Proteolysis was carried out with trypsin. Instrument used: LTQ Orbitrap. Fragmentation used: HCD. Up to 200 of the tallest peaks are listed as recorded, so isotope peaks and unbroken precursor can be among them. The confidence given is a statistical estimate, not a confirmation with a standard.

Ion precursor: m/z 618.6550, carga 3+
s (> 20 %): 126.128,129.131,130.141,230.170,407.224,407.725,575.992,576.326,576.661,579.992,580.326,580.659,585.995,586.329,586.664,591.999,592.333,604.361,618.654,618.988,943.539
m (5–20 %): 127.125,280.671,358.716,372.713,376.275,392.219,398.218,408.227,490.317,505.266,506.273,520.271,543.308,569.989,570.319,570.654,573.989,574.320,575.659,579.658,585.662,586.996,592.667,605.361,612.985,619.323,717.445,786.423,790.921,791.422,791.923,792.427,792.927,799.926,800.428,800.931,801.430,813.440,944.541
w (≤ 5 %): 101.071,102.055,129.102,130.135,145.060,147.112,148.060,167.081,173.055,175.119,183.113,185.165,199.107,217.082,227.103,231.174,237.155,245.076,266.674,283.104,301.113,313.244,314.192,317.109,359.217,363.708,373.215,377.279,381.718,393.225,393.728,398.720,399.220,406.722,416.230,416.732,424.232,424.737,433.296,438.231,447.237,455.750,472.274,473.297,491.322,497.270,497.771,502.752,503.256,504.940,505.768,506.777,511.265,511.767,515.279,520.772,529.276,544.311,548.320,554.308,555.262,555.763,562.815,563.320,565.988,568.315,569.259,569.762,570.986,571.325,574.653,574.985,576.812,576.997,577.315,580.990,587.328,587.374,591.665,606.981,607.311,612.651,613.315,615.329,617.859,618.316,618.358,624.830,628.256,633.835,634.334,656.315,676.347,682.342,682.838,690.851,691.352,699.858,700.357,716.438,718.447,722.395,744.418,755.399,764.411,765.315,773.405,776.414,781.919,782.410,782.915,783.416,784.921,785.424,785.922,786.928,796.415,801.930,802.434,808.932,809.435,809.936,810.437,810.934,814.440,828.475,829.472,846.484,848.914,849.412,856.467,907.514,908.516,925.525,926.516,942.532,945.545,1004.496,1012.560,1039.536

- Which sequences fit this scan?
  (+229.16)-SRSPSS(+79.97)PELNNK(+229.16)
Match probability: 0.90
Next best: (+229.16)-SRSPS(+79.97)SPELNNK(+229.16) (prob. 0.10)

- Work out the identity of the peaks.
  102.06 → immonium E
126.13 → reporter
127.13 → reporter
129.13 → reporter
130.14 → reporter
130.14 → reporter
199.11 → internal PE-CO
227.10 → internal PE
230.17 → cleaved tag
231.17 → cleaved tag iso1
237.16 → b2²⁺
280.67 → b3²⁺
363.71 → b5-H2O²⁺
372.71 → b5²⁺
373.22 → b5²⁺ iso1
376.28 → y1
377.28 → y1 iso1
407.22 → b6-H3PO4²⁺
407.73 → b6-H3PO4²⁺ iso1
408.23 → b6-H3PO4²⁺ iso2
455.75 → b7-H3PO4²⁺
472.27 → y6²⁺
490.32 → y2
491.32 → y2 iso1
520.27 → b8-H3PO4²⁺
520.77 → b8-H3PO4²⁺ iso1
543.31 → b3-NH3
544.31 → b3-NH3 iso1
569.26 → b8²⁺
569.76 → b8²⁺ iso1
576.81 → b9-H3PO4²⁺
577.32 → b9-H3PO4²⁺ iso1
586.00 → parent-H3PO4³⁺
586.33 → parent-H3PO4³⁺ iso1
586.66 → parent-H3PO4³⁺ iso2
587.00 → parent-H3PO4³⁺ iso3
604.36 → y3
605.36 → y3 iso1
612.65 → parent-H2O³⁺
612.99 → parent-NH3³⁺
613.32 → parent-NH3³⁺ iso1
618.65 → parent³⁺
618.99 → parent³⁺ iso1
619.32 → parent³⁺ iso2
633.84 → b10-H3PO4²⁺
634.33 → b10-H3PO4²⁺ iso1
690.85 → b11-H3PO4²⁺
691.35 → b11-H3PO4²⁺ iso1
717.45 → y4
718.45 → y4 iso1
744.42 → b5
813.44 → b6-H3PO4
814.44 → b6-H3PO4 iso1
828.48 → y5-H2O
829.47 → y5-H2O iso1
846.48 → y5
925.53 → y6-H2O
926.52 → y6-NH3
943.54 → y6
944.54 → y6 iso1
945.55 → y6 iso2
1012.56 → y7-H3PO4
1039.54 → b8-H3PO4